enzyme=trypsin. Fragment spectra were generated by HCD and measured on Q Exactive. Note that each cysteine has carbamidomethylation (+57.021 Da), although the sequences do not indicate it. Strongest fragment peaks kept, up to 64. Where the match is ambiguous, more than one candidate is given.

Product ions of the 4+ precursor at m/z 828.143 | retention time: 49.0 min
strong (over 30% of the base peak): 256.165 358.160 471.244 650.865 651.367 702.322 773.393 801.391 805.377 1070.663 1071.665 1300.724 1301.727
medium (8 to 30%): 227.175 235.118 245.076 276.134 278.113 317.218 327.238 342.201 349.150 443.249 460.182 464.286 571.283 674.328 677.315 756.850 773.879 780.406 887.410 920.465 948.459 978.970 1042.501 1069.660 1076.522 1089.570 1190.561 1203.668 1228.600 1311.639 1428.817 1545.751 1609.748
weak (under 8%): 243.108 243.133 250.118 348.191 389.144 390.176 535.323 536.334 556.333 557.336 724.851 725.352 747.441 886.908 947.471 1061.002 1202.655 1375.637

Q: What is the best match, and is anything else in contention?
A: DRDIAMVFQNYALYPHM[Oxidation]SVFDNMAFGLK (prob. 0.99)

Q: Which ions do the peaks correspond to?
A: int. AFG = 276.134 | y3 = 317.218 | int. YAL = 348.191 | int. NYA = 349.150 | int. FQN = 390.176 | y4 = 464.286 | y5 = 535.323 | b5 = 571.283 | a6 = 674.328 | b11^2+ = 677.315 | b6 = 702.322 | y13-64^2+ = 724.851 | y13-64^2+ isotope = 725.352 | y13^2+ = 756.850 | a7 = 773.393 | y7 = 780.406 | b7 = 801.391 | y14^2+ = 805.377 | y15^2+ = 886.908 | y15^2+ isotope = 887.410 | a8 = 920.465 | b8 = 948.459 | y17^2+ = 978.970 | y9 = 1042.501 | b9 = 1076.522 | b10 = 1190.561 | y11 = 1228.600 | y12-64 = 1311.639 | y12 = 1375.637 | y14-64 = 1545.751 | y14 = 1609.748

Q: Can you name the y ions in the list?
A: y3, y4, y5, y7, y9, y11, y12, y13, y14, y15 and y17.

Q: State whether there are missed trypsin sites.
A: Cleavage did not occur after R2; the total is 1.

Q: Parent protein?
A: ABC transporter related protein (Cthe_1862, A3DGK4, Acetivibrio thermocellus), residues 75 to 102.

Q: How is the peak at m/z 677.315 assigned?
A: m/z 677.315 is due to b11^2+, that is, the first 11 residues (DRDIAMVFQNY), charge 2+.